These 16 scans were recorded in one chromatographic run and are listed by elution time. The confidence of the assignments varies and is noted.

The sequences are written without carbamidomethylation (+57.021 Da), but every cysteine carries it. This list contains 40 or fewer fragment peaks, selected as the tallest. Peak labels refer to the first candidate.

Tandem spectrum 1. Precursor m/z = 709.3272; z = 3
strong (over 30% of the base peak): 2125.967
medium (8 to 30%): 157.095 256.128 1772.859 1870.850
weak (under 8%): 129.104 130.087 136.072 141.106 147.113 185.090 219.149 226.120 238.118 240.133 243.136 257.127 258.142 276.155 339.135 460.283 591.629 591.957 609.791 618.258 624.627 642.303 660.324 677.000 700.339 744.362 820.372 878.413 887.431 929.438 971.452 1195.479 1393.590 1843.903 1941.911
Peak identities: 147.11 (y1 +K) | 276.16 (y2 +E) | 460.28 (y4 +AL) | 700.34 (y12^2) | 1870.85 (y17) | 1941.91 (y18 +A) | 971.45 (y18^2) | 185.09 (b2 +SP) | 256.13 (b3 +A) | 129.10 (y1-H2O) | 130.09 (y1-NH3) | 258.14 (y2-H2O) | 1772.86 (y17-H3PO4) | 1843.90 (y18-H3PO4) | 238.12 (b3-H2O) | 820.37 (b17-H3PO4^2) | 157.10 (a2) | 2125.97 (p)
Possible identities:
1. SPAPTADSTERSVAS(ph)EALEK (tentative, 40%)
2. SPAPTADSTERS(ph)VASEALEK (speculative, 25%)
3. SPAPTADST(ph)ERSVASEALEK (speculative, 10%)
4. SPAPT(ph)ADSTERSVASEALEK (speculative, 5%)
5. something unlisted (speculative, 20%)
The doubt is over which residue is modified.

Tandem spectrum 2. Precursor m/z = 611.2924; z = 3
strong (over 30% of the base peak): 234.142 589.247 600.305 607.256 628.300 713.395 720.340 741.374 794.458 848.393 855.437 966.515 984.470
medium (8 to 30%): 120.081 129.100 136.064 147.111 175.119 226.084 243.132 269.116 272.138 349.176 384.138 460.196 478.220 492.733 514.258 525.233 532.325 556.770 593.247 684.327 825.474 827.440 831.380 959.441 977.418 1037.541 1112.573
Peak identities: 147.11 (y1 +K) | 234.14 (y2 +S) | 349.18 (y3 +D) | 478.22 (y4 +E) | 607.26 (y5 +E) | 720.34 (y6 +L) | 848.39 (y7 +Q) | 272.14 (b2 +DR) | 514.26 (b4 +EI) | 628.30 (b6 +GG) | 855.44 (b8 +LN) | 984.47 (b9 +E) | 492.73 (b9^2) | 556.77 (b10^2 +Q) | 129.10 (y1-H2O) | 460.20 (y4-H2O) | 589.25 (y5-H2O) | 831.38 (y7-NH3) | 959.44 (y8-H2O) | 600.31 (a6) | 827.44 (a8) | 243.13 (internal EI)
Possible identities:
1. DREIGGLNEQLEEDSK (firm, 99%)

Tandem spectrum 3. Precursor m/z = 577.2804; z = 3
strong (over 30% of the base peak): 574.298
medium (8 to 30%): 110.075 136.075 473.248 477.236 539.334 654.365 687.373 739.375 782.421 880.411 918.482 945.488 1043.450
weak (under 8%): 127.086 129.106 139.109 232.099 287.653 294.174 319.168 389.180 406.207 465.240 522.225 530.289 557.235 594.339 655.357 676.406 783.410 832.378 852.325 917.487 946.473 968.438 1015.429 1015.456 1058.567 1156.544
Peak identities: 319.17 (y3 +GSR) | 406.21 (y4 +S) | 477.24 (y5 +A) | 574.30 (y6 +P) | 287.65 (y6^2) | 687.37 (y7 +L) | 1043.45 (b8) | 522.23 (b8^2) | 1156.54 (b9 +L) | 389.18 (y4-NH3) | 539.33 (b5-H3PO4) | 654.37 (b6-H3PO4) | 782.42 (b7-H3PO4) | 945.49 (b8-H3PO4) | 473.25 (b8-H3PO4^2) | 1058.57 (b9-H3PO4) | 1015.46 (a8) | 136.08 (imm Y)
Possible identities:
1. LSRIS(ph)DQYLPASGSR (tentative, 60%)
2. LS(ph)RISDQYLPASGSR (tentative, 40%)
The doubt is over which residue is modified.

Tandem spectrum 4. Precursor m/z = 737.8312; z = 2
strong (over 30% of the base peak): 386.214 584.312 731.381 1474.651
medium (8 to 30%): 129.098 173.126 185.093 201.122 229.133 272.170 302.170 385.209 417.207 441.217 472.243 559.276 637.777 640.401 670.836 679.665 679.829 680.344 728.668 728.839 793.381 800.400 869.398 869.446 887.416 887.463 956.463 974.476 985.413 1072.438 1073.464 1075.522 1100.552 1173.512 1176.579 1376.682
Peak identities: 386.21 (y4) | 584.31 (y6 +PT) | 731.38 (y7 +F) | 985.41 (y9 +SS(ph)) | 1072.44 (y10 +S) | 637.78 (y12^2 +TT) | 201.12 (b2 +SL) | 302.17 (b3 +T) | 800.40 (y8-H3PO4) | 974.48 (y10-H3PO4) | 1075.52 (y11-H3PO4) | 385.21 (b4-H2O) | 472.24 (b5-H2O) | 559.28 (b6-H2O) | 173.13 (a2) | 1474.65 (p)
Possible identities:
1. SLTTSSS(ph)FPTPGGR (good, 95%)
2. SLTTSS(ph)SFPTPGGR (speculative, 5%)
The doubt is over which residue is modified.

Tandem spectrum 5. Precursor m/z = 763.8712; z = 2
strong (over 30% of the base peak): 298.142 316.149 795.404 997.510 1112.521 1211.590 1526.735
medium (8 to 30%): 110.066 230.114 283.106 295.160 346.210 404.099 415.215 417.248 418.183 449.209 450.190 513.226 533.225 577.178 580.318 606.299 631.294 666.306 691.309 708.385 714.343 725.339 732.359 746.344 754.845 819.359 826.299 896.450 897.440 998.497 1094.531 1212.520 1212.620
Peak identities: 346.21 (y4) | 417.25 (y5 +A) | 580.32 (y6 +Y) | 795.40 (y8 +SQ) | 896.45 (y9 +T) | 997.51 (y10 +T) | 1112.52 (y11 +D) | 1211.59 (y12 +V) | 606.30 (y12^2) | 316.15 (b3 +DSI) | 415.22 (b4 +V) | 631.29 (b6 +DT) | 819.36 (b8 +TS) | 1094.53 (y11-H2O) | 298.14 (b3-H2O) | 714.34 (b7-H2O) | 1526.74 (p)
Possible identities:
1. DSIVDTTSQYAGAAK (firm, 99%)

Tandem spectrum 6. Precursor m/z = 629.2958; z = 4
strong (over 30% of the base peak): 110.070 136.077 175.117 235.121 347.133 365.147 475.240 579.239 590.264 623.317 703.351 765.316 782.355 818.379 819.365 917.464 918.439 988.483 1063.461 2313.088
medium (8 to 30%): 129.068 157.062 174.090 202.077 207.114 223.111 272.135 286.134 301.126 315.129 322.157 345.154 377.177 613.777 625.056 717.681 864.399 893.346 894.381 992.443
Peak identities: 175.12 (y1 +R) | 475.24 (y3 +YH) | 590.26 (y4 +D) | 703.35 (y5 +I) | 235.12 (y5^3) | 818.38 (y6 +D) | 988.48 (y8 +AV) | 2313.09 (y20) | 365.15 (b3 +NSY) | 864.40 (y15-H2O^2) | 347.13 (b3-H2O) | 174.09 (a2) | 315.13 (internal QAD) | 110.07 (imm H) | 136.08 (imm Y)
Possible identities:
1. NSYAVPHSEQADQVAVDIDYHR (good, 90%)

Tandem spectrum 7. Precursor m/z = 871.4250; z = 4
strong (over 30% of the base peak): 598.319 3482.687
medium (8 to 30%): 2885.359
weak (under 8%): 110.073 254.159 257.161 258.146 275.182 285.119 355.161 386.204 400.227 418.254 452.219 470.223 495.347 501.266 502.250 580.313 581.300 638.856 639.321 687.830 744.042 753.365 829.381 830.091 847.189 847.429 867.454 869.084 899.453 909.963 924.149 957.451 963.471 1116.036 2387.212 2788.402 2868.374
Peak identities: 501.27 (y4) | 598.32 (y5 +P) | 899.45 (y8 +VSD) | 254.16 (b2 +RP) | 495.35 (b4 +LK) | 687.83 (b12^2) | 753.37 (b13^2 +M) | 2885.36 (b26) | 257.16 (y2-H2O) | 258.15 (y2-NH3) | 386.20 (y3-H2O) | 580.31 (y5-H2O) | 581.30 (y5-NH3) | 2387.21 (b22-H3PO4) | 2868.37 (b26-NH3) | 3482.69 (p) | 355.16 (internal PEQ) | 110.07 (imm H)
Possible identities:
1. RPLKPSRS(ph)DAADMLAQVESNHTVVSDPPEQK (tentative, 40%)
2. RPLKPS(ph)RSDAADMLAQVESNHTVVSDPPEQK (tentative, 40%)
3. something unlisted (speculative, 20%)
The doubt is over which residue is modified.

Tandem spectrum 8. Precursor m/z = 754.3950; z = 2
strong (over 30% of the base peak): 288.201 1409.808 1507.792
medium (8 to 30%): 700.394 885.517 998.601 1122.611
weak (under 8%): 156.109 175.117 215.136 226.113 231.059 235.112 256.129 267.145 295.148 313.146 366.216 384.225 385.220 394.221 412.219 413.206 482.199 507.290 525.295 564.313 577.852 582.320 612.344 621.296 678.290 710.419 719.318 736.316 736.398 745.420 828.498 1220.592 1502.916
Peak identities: 175.12 (y1 +R) | 288.20 (y2 +I) | 700.39 (y6) | 828.50 (y7 +K) | 885.52 (y8 +G) | 998.60 (y9 +L) | 577.85 (y11^2 +GV) | 1220.59 (b12) | 385.22 (y3-H2O) | 256.13 (b3-H3PO4) | 313.15 (b4-H3PO4) | 412.22 (b5-H3PO4) | 525.30 (b6-H3PO4) | 582.32 (b7-H3PO4) | 710.42 (b8-H3PO4) | 1122.61 (b12-H3PO4) | 1507.79 (p) | 413.21 (internal PLSD)
Possible identities:
1. S(ph)VSGVLGKPLSDIR (fair, 80%)
2. SVS(ph)GVLGKPLSDIR (speculative, 20%)
The doubt is over which residue is modified.

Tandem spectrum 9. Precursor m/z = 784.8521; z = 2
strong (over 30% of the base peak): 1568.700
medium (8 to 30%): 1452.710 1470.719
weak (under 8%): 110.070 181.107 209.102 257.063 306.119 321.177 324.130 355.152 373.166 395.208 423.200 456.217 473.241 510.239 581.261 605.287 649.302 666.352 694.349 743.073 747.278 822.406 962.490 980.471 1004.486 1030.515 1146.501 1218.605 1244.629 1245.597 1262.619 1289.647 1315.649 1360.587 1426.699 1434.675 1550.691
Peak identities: 321.18 (y3 +SSK) | 747.28 (y7) | 1146.50 (y11) | 1245.60 (y12 +V) | 1360.59 (y13 +D) | 209.10 (b2 +HA) | 324.13 (b3 +D) | 423.20 (b4 +V) | 510.24 (b5 +S) | 581.26 (b6 +A) | 694.35 (b7 +L) | 822.41 (b8 +Q) | 980.47 (b10 +SA) | 1262.62 (y13-H3PO4) | 306.12 (b3-H2O) | 181.11 (a2) | 666.35 (a7) | 110.07 (imm H)
Possible identities:
1. HADVSALQSATS(ph)SSK (tentative, 55%)
2. HADVSALQSAT(ph)SSSK (speculative, 25%)
3. HADVSALQSATSSS(ph)K (speculative, 5%)
The doubt is over which residue is modified.

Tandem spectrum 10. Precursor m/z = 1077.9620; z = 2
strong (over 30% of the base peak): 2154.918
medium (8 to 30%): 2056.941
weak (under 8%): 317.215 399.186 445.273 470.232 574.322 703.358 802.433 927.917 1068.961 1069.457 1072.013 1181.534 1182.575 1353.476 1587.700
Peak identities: 317.22 (y3 +VAK) | 445.27 (y4 +Q) | 574.32 (y5 +E) | 703.36 (y6 +E) | 802.43 (y7 +V) | 470.23 (b5) | 1353.48 (b14) | 1587.70 (y16-H3PO4) | 1068.96 (p-H2O^2) | 1069.46 (p-NH3^2) | 2154.92 (p)
Possible identities:
1. APTAESNGNGSS(ph)AEVEEQVAK (speculative, 30%)
2. APTAESNGNGS(ph)SAEVEEQVAK (speculative, 30%)
3. APTAES(ph)NGNGSSAEVEEQVAK (speculative, 20%)
4. something unlisted (speculative, 20%)
The doubt is over which residue is modified.

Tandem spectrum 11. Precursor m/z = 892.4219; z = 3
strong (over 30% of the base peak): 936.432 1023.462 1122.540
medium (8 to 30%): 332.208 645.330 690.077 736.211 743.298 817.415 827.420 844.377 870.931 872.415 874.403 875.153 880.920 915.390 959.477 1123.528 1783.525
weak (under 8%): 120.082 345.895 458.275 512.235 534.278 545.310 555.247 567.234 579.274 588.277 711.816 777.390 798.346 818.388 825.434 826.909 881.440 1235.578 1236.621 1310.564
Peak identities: 936.43 (y8) | 1023.46 (y9 +S) | 512.24 (y9^2) | 1122.54 (y10 +V) | 880.92 (y17^2) | 743.30 (b7) | 915.39 (b9 +TA) | 872.42 (y17-NH3^2) | 645.33 (b7-H3PO4) | 817.42 (b9-H3PO4) | 1310.56 (b14-NH3)
Possible identities:
1. GQS(ph)PPPVTAPGNGSLLVSPAM(ox)DLSMR (speculative, 35%)
2. GQS(ph)PPPVTAPGNGSLLVSPAMDLSM(ox)R (speculative, 25%)
3. something unlisted (tentative, 40%)
The doubt is over which residue is modified.

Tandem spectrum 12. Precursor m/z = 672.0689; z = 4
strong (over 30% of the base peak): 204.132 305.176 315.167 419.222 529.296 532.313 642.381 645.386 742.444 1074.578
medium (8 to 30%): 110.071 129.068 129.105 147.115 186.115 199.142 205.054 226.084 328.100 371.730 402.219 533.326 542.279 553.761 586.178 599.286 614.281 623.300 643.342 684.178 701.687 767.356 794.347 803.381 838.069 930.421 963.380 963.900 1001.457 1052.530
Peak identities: 147.12 (y1 +K) | 305.18 (y3 +SA) | 419.22 (y4 +N) | 532.31 (y5 +L) | 645.39 (y6 +I) | 742.44 (y7 +P) | 371.73 (y7^2) | 1074.58 (y11) | 701.69 (y20^3) | 963.90 (b18-NH3^2) | 315.17 (internal EGK) | 110.07 (imm H)
Possible identities:
1. S(ph)SSLQPEGKEDHHVSGTSPILNSAK (tentative, 45%)
2. SS(ph)SLQPEGKEDHHVSGTSPILNSAK (speculative, 30%)
3. SSS(ph)LQPEGKEDHHVSGTSPILNSAK (speculative, 15%)
The doubt is over which residue is modified.

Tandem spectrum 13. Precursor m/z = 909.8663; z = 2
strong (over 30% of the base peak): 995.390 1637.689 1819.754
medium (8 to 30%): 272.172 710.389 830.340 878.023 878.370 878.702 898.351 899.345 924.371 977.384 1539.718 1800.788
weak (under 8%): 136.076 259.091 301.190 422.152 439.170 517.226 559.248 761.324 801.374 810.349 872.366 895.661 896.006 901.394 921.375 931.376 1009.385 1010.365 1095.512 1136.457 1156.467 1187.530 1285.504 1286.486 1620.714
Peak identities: 272.17 (y2 +PR) | 898.35 (y7) | 259.09 (b2 +EE) | 422.15 (b3 +Y) | 921.38 (b7) | 1009.39 (y8-NH3) | 517.23 (b4-H2O) | 136.08 (imm Y)
Possible identities:
1. EEYLEEQPTCST(ph)PR (tentative, 45%)
2. EEYLEEQPT(ph)CSTPR (speculative, 25%)
3. EEYLEEQPTCS(ph)TPR (speculative, 20%)
The doubt is over which residue is modified.

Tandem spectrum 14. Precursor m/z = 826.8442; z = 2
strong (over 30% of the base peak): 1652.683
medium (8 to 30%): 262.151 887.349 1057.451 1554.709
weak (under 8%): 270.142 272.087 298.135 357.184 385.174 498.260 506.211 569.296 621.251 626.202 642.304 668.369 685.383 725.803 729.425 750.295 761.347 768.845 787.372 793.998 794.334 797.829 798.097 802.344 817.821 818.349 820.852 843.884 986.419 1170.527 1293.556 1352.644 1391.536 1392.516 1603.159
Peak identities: 262.15 (y2 +SR) | 506.21 (y4 +ED) | 621.25 (y5 +D) | 750.30 (y6 +E) | 887.35 (y7 +H) | 986.42 (y8 +V) | 1057.45 (y9 +A) | 1170.53 (y10 +L) | 642.30 (y11^2 +L) | 725.80 (y12^2 +S(ph)) | 1391.54 (b12) | 1352.64 (y12-H3PO4) | 272.09 (b3-H3PO4) | 385.17 (b4-H3PO4) | 498.26 (b5-H3PO4) | 569.30 (b6-H3PO4) | 668.37 (b7-H3PO4) | 1293.56 (b12-H3PO4) | 1652.68 (p)
Possible identities:
1. SDS(ph)LLAVHEDEDSR (good, 85%)
2. S(ph)DSLLAVHEDEDSR (speculative, 15%)
The doubt is over which residue is modified.

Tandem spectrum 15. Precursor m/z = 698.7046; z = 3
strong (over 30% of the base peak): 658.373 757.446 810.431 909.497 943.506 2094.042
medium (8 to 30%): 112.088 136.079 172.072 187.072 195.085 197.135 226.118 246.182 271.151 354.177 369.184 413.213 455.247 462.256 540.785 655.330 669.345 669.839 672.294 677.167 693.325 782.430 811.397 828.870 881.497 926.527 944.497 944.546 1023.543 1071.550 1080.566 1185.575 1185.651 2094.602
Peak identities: 246.18 (y2 +VK) | 462.26 (y4 +SE) | 658.37 (y6 +PV) | 757.45 (y7 +V) | 943.51 (y9 +GE) | 1071.55 (y11 +GA) | 271.15 (b2 +NR) | 136.08 (b2^2) | 810.43 (b8) | 909.50 (b9 +V) | 455.25 (b9^2) | 1023.54 (b10 +N) | 1080.57 (b11 +G) | 540.79 (b11^2) | 782.43 (a8) | 881.50 (a9) | 172.07 (internal NG) | 187.07 (internal GE) | 226.12 (internal PQ) | 354.18 (internal PQAG) | 112.09 (imm R-NH3)
Possible identities:
1. NRPQAGSVVNGAGEVPVSEVK (firm, 99%)

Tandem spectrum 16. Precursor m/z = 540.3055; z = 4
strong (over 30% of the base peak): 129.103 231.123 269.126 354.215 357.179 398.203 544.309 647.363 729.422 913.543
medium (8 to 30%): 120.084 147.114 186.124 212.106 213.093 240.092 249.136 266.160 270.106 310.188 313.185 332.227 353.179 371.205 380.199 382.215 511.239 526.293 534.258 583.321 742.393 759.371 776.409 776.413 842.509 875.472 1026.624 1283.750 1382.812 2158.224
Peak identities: 147.11 (y1 +K) | 332.23 (y3 +GK) | 544.31 (y5 +PD) | 729.42 (y7 +GK) | 842.51 (y8 +I) | 913.54 (y9 +A) | 1026.62 (y10 +L) | 1283.75 (y12 +EQ) | 1382.81 (y13 +V) | 266.16 (b2 +KH) | 647.36 (b6) | 776.41 (b7 +E) | 875.47 (b8 +V) | 129.10 (y1-H2O) | 526.29 (y5-H2O) | 249.14 (b2-NH3) | 759.37 (b7-NH3) | 380.20 (b7-NH3^2) | 186.12 (internal GK) | 269.13 (internal PNG) | 313.19 (internal QLA) | 357.18 (internal VEQ) | 398.20 (internal GKPD)
Possible identities:
1. KHPNGLEVEQLAIGKPDGKK (firm, 99%)

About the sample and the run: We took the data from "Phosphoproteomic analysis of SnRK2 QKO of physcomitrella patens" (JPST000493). Cleaved with trypsin. Spectra were acquired on TripleTOF 5600.